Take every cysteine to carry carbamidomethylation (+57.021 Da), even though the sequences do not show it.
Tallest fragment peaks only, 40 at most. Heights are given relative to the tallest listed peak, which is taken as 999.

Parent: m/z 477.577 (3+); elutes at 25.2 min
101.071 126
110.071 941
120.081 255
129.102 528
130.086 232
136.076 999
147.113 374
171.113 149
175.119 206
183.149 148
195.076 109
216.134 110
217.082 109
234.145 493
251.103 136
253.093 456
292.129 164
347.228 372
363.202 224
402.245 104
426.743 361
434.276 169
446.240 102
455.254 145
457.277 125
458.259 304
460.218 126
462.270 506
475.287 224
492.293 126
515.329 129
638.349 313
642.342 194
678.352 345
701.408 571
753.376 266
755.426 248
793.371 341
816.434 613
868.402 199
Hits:
1. KYAVTDDYQLSK (confidence 0.99)
Formula: C64H99N15O22
Monoisotopic mass: 1429.7089 Da
Intensity explained: 54%
Bond coverage: 9 of 11
Precursor neutral mass: 1429.709 Da
Stretches of unproven order: K1-A3
Peaks accounted for:
136.076,imm. Y
129.102,y1-H2O
462.270,b4
234.145,y2
147.113,y1
347.228,y3
793.371,b7
638.349,y5
458.259,y4-NH3
753.376,y6
130.086,y1-NH3
363.202,b3
475.287,y4
868.402,y7
434.276,a4
292.129,int. YQ
171.113,int. AV
101.071,imm. Q
457.277,y4-H2O
216.134,y2-H2O
217.082,int. TD

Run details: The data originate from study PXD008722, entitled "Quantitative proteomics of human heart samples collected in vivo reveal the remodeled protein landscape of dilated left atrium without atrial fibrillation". Organism(s): Homo sapiens. Experimental condition: material: right atrium biopsy; clinical group: mitral valve regurgitation; fraction: 2. Proteolysis: trypsin. Instrument: Q Exactive, HCD.